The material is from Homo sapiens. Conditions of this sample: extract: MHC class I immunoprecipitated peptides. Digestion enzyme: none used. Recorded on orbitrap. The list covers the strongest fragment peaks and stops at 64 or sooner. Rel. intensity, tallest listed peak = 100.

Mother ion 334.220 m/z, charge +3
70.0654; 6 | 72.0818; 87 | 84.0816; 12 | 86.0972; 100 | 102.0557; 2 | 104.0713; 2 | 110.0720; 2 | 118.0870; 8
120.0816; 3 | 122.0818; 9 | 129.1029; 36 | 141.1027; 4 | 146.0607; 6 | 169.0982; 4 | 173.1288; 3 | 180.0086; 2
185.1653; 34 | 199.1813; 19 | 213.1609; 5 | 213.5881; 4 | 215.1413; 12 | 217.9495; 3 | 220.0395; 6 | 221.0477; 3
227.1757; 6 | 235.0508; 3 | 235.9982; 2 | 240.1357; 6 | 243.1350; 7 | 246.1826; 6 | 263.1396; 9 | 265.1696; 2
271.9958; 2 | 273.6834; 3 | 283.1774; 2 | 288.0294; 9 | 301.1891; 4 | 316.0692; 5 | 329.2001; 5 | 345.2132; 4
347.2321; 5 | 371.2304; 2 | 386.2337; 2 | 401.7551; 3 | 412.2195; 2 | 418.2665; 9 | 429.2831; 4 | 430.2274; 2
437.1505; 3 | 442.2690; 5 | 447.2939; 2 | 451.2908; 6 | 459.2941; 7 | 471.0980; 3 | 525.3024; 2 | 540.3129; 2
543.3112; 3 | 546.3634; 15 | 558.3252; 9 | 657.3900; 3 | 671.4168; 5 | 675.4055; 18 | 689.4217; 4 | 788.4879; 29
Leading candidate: VILEKATKV
Probability: 98%
Elemental formula: C46H85N11O13
Calculated mass: 999.6328 Da
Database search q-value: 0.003
Protein: Pre-mRNA-splicing factor SYF1 (XAB2, Q9HCS7)
Position in protein: 416-424
Species: Homo sapiens
Measured neutral mass: 999.638 Da
Order not shown by the fragments: none
Peak assignments:
| m/z | ion |
|---|---|
| 118.0870 | y1 |
| 246.1826 | y2 |
| 347.2321 | y3 |
| 418.2665 | y4 |
| 546.3634 | y5 |
| 273.6834 | y5²⁺ |
| 675.4055 | y6 |
| 788.4879 | y7 |
| 451.2908 | y8²⁺ |
| 213.1609 | b2 |
| 265.1696 | y5-NH3²⁺ |
| 657.3900 | y6-H2O |
| 329.2001 | y6-H2O²⁺ |
| 386.2337 | y7-NH3²⁺ |
| 185.1653 | a2 |
| 199.1813 | internal IL-CO |
| 215.1413 | internal LE-CO |
| 227.1757 | internal IL |
| 243.1350 | internal LE |
| 283.1774 | internal KAT-H2O |
| 301.1891 | internal KAT |
| 371.2304 | internal LEK |
| 429.2831 | internal KATK |
| 442.2690 | internal LEKA |
| 72.0818 | immonium V |
| 84.0816 | immonium K-NH3 |
| 86.0972 | immonium L/I |
| 102.0557 | immonium E |